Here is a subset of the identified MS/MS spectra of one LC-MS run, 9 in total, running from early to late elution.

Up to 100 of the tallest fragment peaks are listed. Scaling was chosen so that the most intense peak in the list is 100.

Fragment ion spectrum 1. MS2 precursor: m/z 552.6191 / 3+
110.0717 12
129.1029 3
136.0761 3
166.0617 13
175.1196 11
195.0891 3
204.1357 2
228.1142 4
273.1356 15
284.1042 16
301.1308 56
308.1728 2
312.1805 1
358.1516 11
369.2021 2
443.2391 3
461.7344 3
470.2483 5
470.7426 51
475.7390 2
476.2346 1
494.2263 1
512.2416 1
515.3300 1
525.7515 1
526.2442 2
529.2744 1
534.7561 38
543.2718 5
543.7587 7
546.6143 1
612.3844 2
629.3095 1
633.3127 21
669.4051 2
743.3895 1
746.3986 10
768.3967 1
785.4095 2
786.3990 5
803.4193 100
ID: AGDNKKEEDGPQIVR, 90%
Peak assignments: y1 +R = 175.12, y4 +QIV = 515.33, y5 +P = 612.38, y6 +G = 669.41, b9²⁺ = 494.23, prec-H2O³⁺ = 546.61
Probably mixed in: YHGIYTGHR, 2+, precursor 552.27. Ions: b2 = 301.13, y2 = 312.18, b3 = 358.15, y3 = 369.20, y4 = 470.25, y5 = 633.31, y6 = 746.40, y7 = 803.42

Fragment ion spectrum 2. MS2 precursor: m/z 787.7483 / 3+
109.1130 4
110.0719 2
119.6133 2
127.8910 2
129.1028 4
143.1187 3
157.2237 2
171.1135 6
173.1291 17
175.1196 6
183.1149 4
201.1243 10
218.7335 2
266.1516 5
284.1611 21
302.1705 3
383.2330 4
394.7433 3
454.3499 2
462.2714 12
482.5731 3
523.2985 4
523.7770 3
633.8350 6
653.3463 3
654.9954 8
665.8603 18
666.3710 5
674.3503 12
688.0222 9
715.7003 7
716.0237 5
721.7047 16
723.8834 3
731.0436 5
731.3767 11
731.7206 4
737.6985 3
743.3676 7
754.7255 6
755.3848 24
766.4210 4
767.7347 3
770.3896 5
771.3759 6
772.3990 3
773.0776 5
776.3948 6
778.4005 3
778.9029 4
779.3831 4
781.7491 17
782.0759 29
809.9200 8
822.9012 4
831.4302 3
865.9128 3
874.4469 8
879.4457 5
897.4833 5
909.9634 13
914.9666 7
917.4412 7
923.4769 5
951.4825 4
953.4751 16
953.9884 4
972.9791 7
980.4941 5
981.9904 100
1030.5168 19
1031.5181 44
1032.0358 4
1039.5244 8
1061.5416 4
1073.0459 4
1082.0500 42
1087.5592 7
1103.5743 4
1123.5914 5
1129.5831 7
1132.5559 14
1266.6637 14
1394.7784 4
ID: VALTMALSEDREQERELKSR, 90%
Peak assignments: y1 +R = 175.12, y6²⁺ = 394.74, y8²⁺ +QE = 523.30, y10²⁺ +RE = 665.86, y13²⁺ +SED = 831.43, y15²⁺ +AL = 923.48, y17²⁺ +TM = 1039.52, y18³⁺ +L = 731.04, y19³⁺ +A = 754.73, b2 +VA = 171.11, b10 = 1031.52, y12-H2O²⁺ = 778.90, y12-NH3²⁺ = 779.38, y13-NH3²⁺ = 822.90, y14-NH3²⁺ = 879.45, y15-NH3²⁺ = 914.97, y16-NH3²⁺ = 980.49, y17-H2O²⁺ = 1030.52, y18-NH3²⁺ = 1087.56, a2 = 143.12, prec-H2O³⁺ = 781.75, prec-NH3³⁺ = 782.08, y18³⁺+i = 731.38

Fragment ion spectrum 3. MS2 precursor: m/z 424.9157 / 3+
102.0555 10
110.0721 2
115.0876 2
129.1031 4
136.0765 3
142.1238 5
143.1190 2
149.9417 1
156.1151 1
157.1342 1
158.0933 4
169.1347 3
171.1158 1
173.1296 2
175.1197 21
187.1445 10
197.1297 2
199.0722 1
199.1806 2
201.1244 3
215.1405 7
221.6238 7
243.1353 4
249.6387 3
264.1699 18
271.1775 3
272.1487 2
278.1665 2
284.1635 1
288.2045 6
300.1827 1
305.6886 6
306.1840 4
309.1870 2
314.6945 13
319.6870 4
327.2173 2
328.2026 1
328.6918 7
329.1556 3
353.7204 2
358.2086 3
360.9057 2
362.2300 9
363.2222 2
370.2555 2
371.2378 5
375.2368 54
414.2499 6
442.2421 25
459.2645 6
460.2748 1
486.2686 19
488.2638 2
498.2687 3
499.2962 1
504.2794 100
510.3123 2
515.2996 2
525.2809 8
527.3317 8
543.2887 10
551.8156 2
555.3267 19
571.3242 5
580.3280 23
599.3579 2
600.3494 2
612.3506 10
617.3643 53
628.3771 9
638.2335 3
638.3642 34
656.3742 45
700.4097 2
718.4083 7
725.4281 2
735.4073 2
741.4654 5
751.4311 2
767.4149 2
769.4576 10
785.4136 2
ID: LGRDITLESLR, 99%
Peak assignments: y1 +R = 175.12, y2 +L = 288.20, y3 +S = 375.24, y4 +E = 504.28, y5 +L = 617.36, y5²⁺ = 309.19, y6 +T = 718.41, y9²⁺ +RDI = 551.82, y10²⁺ +G = 580.33, b2 +LG = 171.12, b3 +R = 327.22, b4 +D = 442.24, b4²⁺ = 221.62, b5 +I = 555.33, b5²⁺ = 278.17, b6 +T = 656.37, b6²⁺ = 328.69, b7 +L = 769.46, y1-NH3 = 158.09, y2-NH3 = 271.18, y3-NH3 = 358.21, y4-H2O = 486.27, y5-H2O = 599.36, y5-H2O²⁺ = 300.18, y10-H2O²⁺ = 571.32, b6-H2O = 638.36, b6-H2O²⁺ = 319.69, a2 = 143.12, a4 = 414.25, a5 = 527.33, a6 = 628.38, a7 = 741.47, int. SL-CO = 173.13, int. IT-CO = 187.14, int. IT-H2O = 197.13, int. SL = 201.12, int. IT = 215.14, int. LE = 243.14, int. GRD = 329.16, imm(E) = 102.06

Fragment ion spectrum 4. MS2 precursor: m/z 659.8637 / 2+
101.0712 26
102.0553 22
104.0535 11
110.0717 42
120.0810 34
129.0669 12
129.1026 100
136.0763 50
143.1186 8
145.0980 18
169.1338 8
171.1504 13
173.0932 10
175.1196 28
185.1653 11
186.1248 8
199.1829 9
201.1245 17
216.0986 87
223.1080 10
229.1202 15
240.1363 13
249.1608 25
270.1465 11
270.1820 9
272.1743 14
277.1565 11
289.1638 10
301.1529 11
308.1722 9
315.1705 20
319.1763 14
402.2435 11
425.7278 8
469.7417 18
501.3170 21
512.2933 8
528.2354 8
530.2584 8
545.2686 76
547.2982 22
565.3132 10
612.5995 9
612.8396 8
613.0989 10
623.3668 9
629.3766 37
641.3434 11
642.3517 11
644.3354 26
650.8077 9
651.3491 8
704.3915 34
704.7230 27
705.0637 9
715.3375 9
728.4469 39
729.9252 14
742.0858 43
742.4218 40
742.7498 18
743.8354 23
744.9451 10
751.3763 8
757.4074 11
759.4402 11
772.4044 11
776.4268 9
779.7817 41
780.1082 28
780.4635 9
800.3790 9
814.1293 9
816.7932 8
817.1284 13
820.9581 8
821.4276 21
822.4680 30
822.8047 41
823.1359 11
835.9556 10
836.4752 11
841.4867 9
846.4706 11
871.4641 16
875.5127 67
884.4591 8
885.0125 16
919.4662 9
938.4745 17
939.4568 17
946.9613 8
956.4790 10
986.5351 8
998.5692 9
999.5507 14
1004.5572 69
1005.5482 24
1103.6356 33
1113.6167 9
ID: TNVEFVQVLNR, 99%
Peak assignments: y1 +R = 175.12, y2 +N = 289.16, y3 +L = 402.24, y4 +V = 501.32, y5 +Q = 629.38, y6 +V = 728.45, y7 +F = 875.51, y8 +E = 1004.56, y9 +V = 1103.64, b2 +TN = 216.10, b3 +V = 315.17, prec-NH3²⁺ = 651.35, imm(Q) = 101.07, imm(E) = 102.06, imm(F) = 120.08

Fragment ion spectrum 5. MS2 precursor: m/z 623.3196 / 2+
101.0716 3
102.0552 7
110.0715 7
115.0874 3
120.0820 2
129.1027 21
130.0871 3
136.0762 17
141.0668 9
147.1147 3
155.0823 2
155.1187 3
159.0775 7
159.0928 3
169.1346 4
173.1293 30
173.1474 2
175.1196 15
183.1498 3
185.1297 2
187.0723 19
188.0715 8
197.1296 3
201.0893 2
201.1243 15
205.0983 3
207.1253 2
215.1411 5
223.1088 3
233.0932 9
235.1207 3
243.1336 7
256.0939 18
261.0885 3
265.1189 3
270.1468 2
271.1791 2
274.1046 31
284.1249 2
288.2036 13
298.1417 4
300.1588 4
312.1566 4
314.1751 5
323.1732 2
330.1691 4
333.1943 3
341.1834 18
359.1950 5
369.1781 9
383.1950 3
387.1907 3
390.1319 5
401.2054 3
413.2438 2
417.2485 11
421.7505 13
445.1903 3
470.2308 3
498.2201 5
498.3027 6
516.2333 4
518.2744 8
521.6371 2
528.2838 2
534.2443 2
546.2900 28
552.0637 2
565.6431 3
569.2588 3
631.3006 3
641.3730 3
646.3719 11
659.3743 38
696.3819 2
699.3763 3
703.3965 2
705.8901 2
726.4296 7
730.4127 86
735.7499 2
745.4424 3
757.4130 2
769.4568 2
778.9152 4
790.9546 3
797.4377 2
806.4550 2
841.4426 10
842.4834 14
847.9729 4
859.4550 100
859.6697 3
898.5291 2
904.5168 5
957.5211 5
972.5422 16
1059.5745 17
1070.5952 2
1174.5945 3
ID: ADSLEALEEIR, 99%
Peak assignments: y1 +R = 175.12, y2 +I = 288.20, y3 +E = 417.25, y4 +E = 546.29, y5 +L = 659.37, y6 +A = 730.41, y7 +E = 859.46, y8 +L = 972.54, y9 +S = 1059.57, y10 +D = 1174.59, b2 +AD = 187.07, b3 +S = 274.10, b4 +L = 387.19, b5 +E = 516.23, y2-NH3 = 271.18, y4-H2O = 528.28, y7-H2O = 841.44, b3-H2O = 256.09, b4-H2O = 369.18, b5-H2O = 498.22, b6-H2O = 569.26, a2 = 159.08, a4 = 359.20, int. SL-CO = 173.13, int. AL = 185.13, int. EA = 201.09, int. SL = 201.12, int. LE-CO = 215.14, int. LE = 243.13, int. SLE-H2O = 312.16, int. LEA = 314.18, int. SLE = 330.17, int. SLEA = 401.21, imm(E) = 102.06

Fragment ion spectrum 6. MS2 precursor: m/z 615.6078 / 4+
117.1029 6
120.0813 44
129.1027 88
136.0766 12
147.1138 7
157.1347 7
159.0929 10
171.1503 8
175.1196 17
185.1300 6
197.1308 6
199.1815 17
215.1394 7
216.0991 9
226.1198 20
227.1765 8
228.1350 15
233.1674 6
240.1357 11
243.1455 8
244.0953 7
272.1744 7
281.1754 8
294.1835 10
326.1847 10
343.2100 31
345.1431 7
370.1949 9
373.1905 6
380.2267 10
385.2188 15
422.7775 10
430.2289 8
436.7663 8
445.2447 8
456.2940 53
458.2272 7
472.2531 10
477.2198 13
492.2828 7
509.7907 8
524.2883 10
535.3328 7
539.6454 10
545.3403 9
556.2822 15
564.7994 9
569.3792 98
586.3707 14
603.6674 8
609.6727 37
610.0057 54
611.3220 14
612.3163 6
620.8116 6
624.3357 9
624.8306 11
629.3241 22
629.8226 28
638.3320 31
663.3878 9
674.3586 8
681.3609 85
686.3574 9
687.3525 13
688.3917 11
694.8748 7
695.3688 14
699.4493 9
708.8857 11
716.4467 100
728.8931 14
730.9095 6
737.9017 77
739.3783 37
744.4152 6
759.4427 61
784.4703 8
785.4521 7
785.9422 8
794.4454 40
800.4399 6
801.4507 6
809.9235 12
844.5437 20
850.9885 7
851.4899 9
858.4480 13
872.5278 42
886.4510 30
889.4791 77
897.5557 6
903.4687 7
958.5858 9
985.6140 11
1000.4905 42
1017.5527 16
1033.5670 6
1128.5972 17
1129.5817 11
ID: LKYSPVAILLTNEKPEGALQFK, 99%
Peak assignments: y1 +K = 147.11, y2 +F = 294.18, y4 +LQ = 535.33, y6 +GA = 663.39, y8 +PE = 889.48, y8²⁺ = 445.24, y12²⁺ = 681.36, y13²⁺ +L = 737.90, y14²⁺ +L = 794.45, y15²⁺ +I = 850.99, b4 = 492.28, b7 +PVA = 759.44, b7²⁺ = 380.23, b8 +I = 872.53, b8²⁺ = 436.77, b9 +L = 985.61, y1-H2O = 129.10, y10-H2O = 1128.60, y10-NH3 = 1129.58, y13-H2O²⁺ = 728.89, y14-NH3²⁺ = 785.94, int. TNE = 345.14, int. LTNE = 458.23, imm(F) = 120.08, imm(Y) = 136.08, y15²⁺+i = 851.49

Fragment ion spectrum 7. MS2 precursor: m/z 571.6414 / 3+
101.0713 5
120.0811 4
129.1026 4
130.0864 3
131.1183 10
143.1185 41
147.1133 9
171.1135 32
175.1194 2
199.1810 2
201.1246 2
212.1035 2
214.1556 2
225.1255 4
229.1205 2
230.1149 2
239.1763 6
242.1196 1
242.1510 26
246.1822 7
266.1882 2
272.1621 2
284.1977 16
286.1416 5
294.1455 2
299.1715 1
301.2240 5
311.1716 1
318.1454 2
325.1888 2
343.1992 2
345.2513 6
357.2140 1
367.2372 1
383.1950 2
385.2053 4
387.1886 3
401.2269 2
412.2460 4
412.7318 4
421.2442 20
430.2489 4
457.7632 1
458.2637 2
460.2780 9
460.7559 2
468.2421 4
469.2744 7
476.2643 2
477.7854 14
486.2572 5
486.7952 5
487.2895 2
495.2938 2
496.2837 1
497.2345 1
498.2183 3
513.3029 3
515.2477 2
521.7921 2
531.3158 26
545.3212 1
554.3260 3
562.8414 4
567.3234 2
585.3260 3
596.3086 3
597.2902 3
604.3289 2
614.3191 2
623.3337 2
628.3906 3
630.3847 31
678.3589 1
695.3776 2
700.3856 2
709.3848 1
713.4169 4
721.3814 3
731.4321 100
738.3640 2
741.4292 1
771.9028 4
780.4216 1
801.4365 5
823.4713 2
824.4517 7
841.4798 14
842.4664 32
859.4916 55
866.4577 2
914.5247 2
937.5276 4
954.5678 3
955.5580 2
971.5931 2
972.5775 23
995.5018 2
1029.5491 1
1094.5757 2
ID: GITSFIVEKDFPGFR, 90%
Peak assignments: y1 +R = 175.12, y4 +PGF = 476.26, y5 +F = 623.33, y6 +D = 738.36, y7 +K = 866.46, y8 +E = 995.50, y9 +V = 1094.58, y10²⁺ +I = 604.33, y12²⁺ +SF = 721.38, y13²⁺ +T = 771.90, b2 +GI = 171.11, b3 +T = 272.16, a2 = 143.12, imm(F) = 120.08
Probably mixed in: GLLQTVADVVK, 2+, precursor 571.85. Ions: y1 = 147.11, y2 = 246.18, b3 = 284.20, y3 = 345.25, y4 = 460.28, b5 = 513.30, y5 = 531.32, y6 = 630.38, y7 = 731.43, y8 = 859.49, y9 = 972.58

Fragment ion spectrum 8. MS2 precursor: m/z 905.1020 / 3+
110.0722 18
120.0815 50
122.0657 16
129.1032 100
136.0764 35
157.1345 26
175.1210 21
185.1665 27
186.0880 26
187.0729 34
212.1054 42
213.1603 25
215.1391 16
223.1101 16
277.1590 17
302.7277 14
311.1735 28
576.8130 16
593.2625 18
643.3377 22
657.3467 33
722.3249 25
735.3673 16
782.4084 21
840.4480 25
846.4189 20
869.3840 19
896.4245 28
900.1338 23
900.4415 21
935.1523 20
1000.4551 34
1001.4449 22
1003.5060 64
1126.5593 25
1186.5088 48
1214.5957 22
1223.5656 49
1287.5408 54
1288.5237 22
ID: LSHLGFGQYPNVITGEMFEEM(ox)AAR, 90%
Peak assignments: y1 +R = 175.12, y5 = 593.26, y6 +E = 722.32, y7 +F = 869.38, y10 +GEM = 1186.51, y11 +T = 1287.54, y17²⁺ = 1001.44, b8 = 840.45, b9 +Y = 1003.51, b11 +PN = 1214.60, b12²⁺ +V = 657.35, int. PNV = 311.17, imm(H) = 110.07, imm(F) = 120.08, imm(Y) = 136.08

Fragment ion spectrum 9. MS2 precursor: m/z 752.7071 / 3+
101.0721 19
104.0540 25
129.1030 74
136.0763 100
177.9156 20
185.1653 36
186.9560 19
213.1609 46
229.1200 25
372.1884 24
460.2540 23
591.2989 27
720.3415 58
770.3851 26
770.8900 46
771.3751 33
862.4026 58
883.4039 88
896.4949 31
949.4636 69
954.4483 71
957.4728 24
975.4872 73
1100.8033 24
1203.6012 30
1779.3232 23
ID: IVGGQEDYIIDVAYEMAQNK, 90%
Peak assignments: y4 = 460.25, y5 +M = 591.30, y6 +E = 720.34, y7 +Y = 883.40, y8 +A = 954.45, b2 +IV = 213.16, b8 = 862.40, b9 +I = 975.49, b11 +ID = 1203.60, y1-H2O = 129.10, y3-NH3 = 372.19, y13-H2O²⁺ = 770.39, b9-H2O = 957.47, a2 = 185.17, int. ID = 229.12, imm(Q) = 101.07, imm(M) = 104.05, imm(Y) = 136.08, y13-H2O²⁺+i = 770.89

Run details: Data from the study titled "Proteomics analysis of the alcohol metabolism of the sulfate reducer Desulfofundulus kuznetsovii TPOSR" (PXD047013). Species sampled: Desulfofundulus sp. TPOSR. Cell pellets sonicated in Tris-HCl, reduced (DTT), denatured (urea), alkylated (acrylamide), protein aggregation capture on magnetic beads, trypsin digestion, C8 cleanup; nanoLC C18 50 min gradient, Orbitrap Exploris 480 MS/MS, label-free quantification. The sample: strain: TPOSR (DSM 110707); genome: GCF_011393055.1; material: cells; treatment: lactate (20 mM) as electron donor; time: mid-exponential phase. Digestion protease: trypsin. Instrument and fragmentation method: Orbitrap Exploris 480, HCD.